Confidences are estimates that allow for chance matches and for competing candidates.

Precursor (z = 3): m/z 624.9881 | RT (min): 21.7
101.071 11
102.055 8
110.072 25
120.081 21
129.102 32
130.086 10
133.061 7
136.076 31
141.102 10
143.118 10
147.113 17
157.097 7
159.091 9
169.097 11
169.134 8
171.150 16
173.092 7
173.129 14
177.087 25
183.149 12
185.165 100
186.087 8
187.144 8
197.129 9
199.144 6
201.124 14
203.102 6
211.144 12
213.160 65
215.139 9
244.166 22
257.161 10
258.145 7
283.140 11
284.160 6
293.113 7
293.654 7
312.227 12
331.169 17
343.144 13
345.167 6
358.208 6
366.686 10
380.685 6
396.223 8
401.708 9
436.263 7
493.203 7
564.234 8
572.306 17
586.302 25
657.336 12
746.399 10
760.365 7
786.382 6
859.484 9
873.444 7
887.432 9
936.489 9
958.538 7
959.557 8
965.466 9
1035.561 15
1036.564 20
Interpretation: APEEHPVLLTEAPMNPK
Est. probability: 99%
Also possible: none
PTMs: none | Chemical formula: C83H133N21O26S | Theoretical neutral mass: 1871.9451 Da | Error: -1.4 ppm | Matched intensity: 28% | Backbone bonds with an ion: 11 of 16 | Measured neutral mass: 1871.942 Da | Peptide ends: one end was not made by the enzyme
Fragment assignments: 129.102 is y1-H2O | 586.302 is y5 | 110.072 is immonium H | 244.166 is y2 | 147.113 is y1 | 343.144 is internal-PMN | 657.336 is y6 | 169.097 is b2 | 130.086 is y1-NH3 | 141.102 is a2 | 887.432 is y8 | 102.055 is immonium E | 564.234 is b5 | 293.654 is y5(2+) | 760.365 is b7 | 873.444 is b8 | 493.203 is internal-PEEH | 786.382 is y7 | 380.685 is b7(2+) | 358.208 is y3

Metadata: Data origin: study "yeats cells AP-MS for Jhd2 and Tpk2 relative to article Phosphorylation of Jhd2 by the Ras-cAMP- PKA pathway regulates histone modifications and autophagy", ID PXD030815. The sample material stems from Saccharomyces cerevisiae. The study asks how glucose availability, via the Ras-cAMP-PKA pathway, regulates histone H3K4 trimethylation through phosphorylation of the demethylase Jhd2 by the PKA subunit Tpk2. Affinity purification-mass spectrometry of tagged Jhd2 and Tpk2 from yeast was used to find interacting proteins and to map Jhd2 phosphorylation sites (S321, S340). The sample: material: affinity-purified protein complexes from cell lysate; medium: YPD rich medium; time: grown to OD600 1.0; extract: anti-FLAG or IgG bead affinity purification, on-bead trypsin digest. The enzyme used for digestion was trypsin. MS/MS on Q Exactive HF, fragmentation by HCD.